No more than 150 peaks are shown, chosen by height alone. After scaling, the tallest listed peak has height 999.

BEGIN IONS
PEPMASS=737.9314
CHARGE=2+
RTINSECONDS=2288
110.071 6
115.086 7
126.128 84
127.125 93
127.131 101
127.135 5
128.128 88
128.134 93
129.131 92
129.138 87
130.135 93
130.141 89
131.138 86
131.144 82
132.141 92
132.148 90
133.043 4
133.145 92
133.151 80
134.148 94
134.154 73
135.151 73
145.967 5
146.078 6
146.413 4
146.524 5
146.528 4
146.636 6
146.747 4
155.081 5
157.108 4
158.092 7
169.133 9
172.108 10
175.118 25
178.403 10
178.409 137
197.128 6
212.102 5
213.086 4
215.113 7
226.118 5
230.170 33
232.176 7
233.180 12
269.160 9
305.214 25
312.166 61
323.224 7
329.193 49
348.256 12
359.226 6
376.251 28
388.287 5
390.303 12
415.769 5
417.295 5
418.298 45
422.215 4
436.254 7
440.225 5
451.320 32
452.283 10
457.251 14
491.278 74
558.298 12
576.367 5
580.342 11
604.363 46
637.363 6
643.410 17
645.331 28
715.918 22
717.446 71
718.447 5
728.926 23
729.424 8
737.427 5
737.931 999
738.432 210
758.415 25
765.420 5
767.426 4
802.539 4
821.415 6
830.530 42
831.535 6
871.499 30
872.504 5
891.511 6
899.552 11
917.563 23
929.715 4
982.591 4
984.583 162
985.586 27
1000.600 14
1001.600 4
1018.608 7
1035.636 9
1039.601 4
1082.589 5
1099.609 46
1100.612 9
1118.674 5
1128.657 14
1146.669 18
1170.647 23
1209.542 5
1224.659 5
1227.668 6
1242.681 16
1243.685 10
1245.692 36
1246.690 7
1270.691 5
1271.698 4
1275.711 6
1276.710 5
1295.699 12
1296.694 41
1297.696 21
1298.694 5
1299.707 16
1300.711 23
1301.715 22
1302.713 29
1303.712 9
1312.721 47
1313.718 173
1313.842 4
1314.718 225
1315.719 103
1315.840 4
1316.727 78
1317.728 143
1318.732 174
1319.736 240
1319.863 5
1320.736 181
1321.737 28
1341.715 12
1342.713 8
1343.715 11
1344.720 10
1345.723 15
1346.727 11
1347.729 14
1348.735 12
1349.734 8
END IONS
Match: [TMTpro]-ADLLLSTQPGR
Confidence: almost certain, 99%
PTMs: a TMTpro tag on the N-terminus
Molecular formula: C58[13C]7H112N16[15N]2O20
Share of listed intensity explained: 62%
Neutral mass: 1473.848 Da
What each peak is: reporter ion = 126.128; reporter ion = 127.125; reporter ion = 127.131; reporter ion = 127.135; reporter ion = 128.128; reporter ion = 128.134; reporter ion = 129.131; reporter ion = 129.138; reporter ion = 130.135; reporter ion = 130.141; reporter ion = 131.138; reporter ion = 131.144; reporter ion = 132.141; reporter ion = 132.148; reporter ion = 133.145; reporter ion = 133.151; reporter ion = 134.148; reporter ion = 134.154; reporter ion = 135.151; y1-H2O = 157.108; y1-NH3 = 158.092; y1 = 175.118; y2-NH3 = 215.113; tag ion = 305.214; y3-NH3 = 312.166; y3 = 329.193; a1 = 348.256; b1 = 376.251; y8^2+ = 436.254; y4-NH3 = 440.225; y4 = 457.251; b2 = 491.278; y5 = 558.298; a3 = 576.367; b3 = 604.363; y6 = 645.331; b4 = 717.446; b4 isotope = 718.447; parent-H2O^2+ = 728.926; parent-H2O^2+ isotope = 729.424; parent^2+ = 737.931; parent^2+ isotope = 738.432; y7 = 758.415; a5 = 802.539; b5 = 830.530; b5 isotope = 831.535; y8 = 871.499; y8 isotope = 872.504; b6-H2O = 899.552; b6 = 917.563; y9 = 984.583; y9 isotope = 985.586; b7-H2O = 1000.600; b7-H2O isotope = 1001.600; b7 = 1018.608; y10-NH3 = 1082.589; y10 = 1099.609; y10 isotope = 1100.612; a8 = 1118.674; b8-H2O = 1128.657; b8 = 1146.669

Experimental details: Organism(s): Homo sapiens. Recorded for this sample: strain: HCT116; material: cell lysate; extract: soluble fraction after 48-58 °C heat gradient; multiplexed treatments: water control, O-acetyl-ADP-ribose, ADP-ribose, nicotinamide, NAD, AMP (1 mM each). The proteins had been digested by trypsin. Setup: Orbitrap Fusion Lumos, HCD.